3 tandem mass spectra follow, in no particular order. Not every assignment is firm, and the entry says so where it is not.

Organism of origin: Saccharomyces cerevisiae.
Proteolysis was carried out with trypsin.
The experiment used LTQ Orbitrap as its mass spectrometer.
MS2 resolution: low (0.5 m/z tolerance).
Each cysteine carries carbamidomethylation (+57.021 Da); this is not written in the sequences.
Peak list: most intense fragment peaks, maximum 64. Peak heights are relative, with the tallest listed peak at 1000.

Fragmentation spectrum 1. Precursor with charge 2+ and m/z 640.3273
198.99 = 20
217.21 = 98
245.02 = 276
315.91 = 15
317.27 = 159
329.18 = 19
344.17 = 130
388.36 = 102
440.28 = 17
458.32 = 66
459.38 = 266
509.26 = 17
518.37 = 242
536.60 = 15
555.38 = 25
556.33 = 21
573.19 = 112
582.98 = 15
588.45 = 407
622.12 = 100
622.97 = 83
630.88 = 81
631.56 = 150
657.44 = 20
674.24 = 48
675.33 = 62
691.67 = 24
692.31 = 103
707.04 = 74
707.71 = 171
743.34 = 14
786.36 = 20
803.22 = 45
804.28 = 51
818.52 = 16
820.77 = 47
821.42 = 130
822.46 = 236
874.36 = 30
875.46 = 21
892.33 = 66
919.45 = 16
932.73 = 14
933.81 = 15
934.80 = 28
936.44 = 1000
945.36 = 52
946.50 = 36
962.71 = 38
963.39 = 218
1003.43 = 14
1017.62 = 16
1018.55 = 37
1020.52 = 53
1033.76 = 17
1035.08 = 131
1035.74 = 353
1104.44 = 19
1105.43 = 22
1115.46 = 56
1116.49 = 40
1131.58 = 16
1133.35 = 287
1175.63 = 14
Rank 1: DEVNDLEAAGIK[Label:13C(6)], favoured, 75%
Matched peaks: 707.71 is y7, 822.46 is y8, 936.44 is y9, 1035.74 is y10, 518.37 is y10²⁺, 245.02 is b2, 344.17 is b3, 458.32 is b4, 573.19 is b5, 1018.55 is y10-NH3, 555.38 is b5-H2O, 217.21 is a2, 631.56 is precursor-H2O²⁺

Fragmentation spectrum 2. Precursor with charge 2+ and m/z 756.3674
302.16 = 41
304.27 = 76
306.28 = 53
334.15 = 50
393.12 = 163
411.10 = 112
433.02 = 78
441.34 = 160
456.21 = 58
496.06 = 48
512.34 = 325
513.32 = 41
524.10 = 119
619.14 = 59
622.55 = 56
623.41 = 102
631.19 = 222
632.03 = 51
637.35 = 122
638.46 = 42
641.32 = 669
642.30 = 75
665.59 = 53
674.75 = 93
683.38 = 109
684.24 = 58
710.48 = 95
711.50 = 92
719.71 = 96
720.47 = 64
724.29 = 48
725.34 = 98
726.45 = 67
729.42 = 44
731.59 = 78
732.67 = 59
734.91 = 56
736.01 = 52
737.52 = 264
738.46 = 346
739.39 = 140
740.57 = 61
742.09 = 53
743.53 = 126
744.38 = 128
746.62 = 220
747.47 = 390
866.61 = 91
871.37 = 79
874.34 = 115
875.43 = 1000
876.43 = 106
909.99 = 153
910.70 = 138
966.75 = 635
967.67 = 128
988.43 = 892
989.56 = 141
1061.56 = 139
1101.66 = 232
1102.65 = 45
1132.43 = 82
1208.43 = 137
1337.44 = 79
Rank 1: YSCIILDEAHER[Label:13C(6)], favoured, 75%
Matched peaks: 875.43 is y7, 988.43 is y8, 1101.66 is y9, 631.19 is y10²⁺, 674.75 is y11²⁺, 411.10 is b3, 524.10 is b4, 637.35 is b5, 744.38 is y6-H2O, 393.12 is b3-H2O, 619.14 is b5-H2O, 747.47 is precursor-H2O²⁺, 638.46 is b5+i, 876.43 is y7+i, 989.56 is y8+i, 1102.65 is y9+i

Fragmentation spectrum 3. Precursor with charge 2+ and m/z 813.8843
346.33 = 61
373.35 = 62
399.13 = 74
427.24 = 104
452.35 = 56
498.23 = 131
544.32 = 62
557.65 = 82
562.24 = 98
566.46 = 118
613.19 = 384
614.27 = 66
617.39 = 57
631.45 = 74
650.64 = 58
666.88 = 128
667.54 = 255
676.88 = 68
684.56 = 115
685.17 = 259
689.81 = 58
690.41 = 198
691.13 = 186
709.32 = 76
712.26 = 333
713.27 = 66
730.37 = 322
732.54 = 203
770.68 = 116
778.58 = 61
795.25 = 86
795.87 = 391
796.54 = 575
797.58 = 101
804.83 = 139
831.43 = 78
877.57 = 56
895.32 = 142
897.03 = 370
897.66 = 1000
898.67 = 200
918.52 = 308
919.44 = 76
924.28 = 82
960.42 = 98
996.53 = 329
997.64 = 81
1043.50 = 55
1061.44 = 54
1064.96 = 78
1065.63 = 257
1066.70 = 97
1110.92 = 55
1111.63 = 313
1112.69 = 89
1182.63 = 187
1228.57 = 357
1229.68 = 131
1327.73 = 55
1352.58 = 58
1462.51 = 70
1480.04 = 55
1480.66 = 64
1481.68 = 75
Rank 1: EEWADVTETNDALK[Label:13C(6)], secure, 99%
Matched peaks: 452.35 is y4, 566.46 is y5, 667.54 is y6, 796.54 is y7, 897.66 is y8, 996.53 is y9, 1111.63 is y10, 1182.63 is y11, 685.17 is y12²⁺, 631.45 is b5, 730.37 is b6, 831.43 is b7, 960.42 is b8, 1061.44 is b9, 778.58 is y7-H2O, 1480.66 is y13-NH3, 427.24 is b3-H2O, 498.23 is b4-H2O, 613.19 is b5-H2O, 712.26 is b6-H2O, 1043.50 is b9-H2O, 804.83 is precursor-H2O²⁺, 614.27 is b5-H2O+i, 713.27 is b6-H2O+i, 797.58 is y7+i, 898.67 is y8+i, 997.64 is y9+i, 1112.69 is y10+i